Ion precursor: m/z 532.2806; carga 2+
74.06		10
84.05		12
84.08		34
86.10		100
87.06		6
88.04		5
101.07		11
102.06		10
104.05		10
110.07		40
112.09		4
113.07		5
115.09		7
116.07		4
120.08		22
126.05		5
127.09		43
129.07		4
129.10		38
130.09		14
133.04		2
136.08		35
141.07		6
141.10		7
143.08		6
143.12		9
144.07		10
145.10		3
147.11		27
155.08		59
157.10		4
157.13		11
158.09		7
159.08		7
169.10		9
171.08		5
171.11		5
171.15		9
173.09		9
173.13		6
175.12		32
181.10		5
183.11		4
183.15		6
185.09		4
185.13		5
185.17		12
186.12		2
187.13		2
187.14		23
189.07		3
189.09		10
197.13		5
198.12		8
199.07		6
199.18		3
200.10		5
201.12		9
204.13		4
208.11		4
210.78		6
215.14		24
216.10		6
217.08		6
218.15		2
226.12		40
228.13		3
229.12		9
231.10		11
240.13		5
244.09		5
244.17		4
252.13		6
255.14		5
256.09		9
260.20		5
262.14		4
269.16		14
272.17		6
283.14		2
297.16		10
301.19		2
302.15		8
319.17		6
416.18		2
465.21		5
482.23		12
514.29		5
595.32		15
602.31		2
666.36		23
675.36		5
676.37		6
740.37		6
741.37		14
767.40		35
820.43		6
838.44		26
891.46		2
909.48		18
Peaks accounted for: 175.12: y1 +R; 319.17: y3 +GS; 482.23: y4 +Y; 595.32: y5 +L; 666.36: y6 +A; 767.40: y7 +T; 838.44: y8 +A; 909.48: y9 +A; 155.08: b2 +GP; 226.12: b3 +A; 297.16: b4 +A; 158.09: y1-NH3; 465.21: y4-NH3; 820.43: y8-H2O; 891.46: y9-H2O; 208.11: b3-H2O; 127.09: a2; 198.12: a3; 269.16: a4; 115.09: int. AA-CO; 141.10: int. PA-CO; 143.08: int. AA; 145.10: int. AT-CO; 157.13: int. AL-CO; 169.10: int. PA; 173.09: int. AT; 185.13: int. AL; 240.13: int. PAA; 74.06: immonium T; 86.10: immonium L/I; 112.09: immonium R-NH3; 136.08: immonium Y
Possible peptides:
1) GPAATALYGSR (almost certain, 99%)
Mods: none | Elemental formula: C46H74N14O15 | Share of listed intensity explained: 50% | Cleavages seen: 8 of 10 | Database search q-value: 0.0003 | Stretches of unproven order: G1-P2, G9-S10

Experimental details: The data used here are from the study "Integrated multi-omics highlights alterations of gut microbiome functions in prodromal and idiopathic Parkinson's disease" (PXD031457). Sample conditions: organism: human gut metagenome; material: feces. The proteins had been digested by trypsin. Source instrument: Q Exactive HF.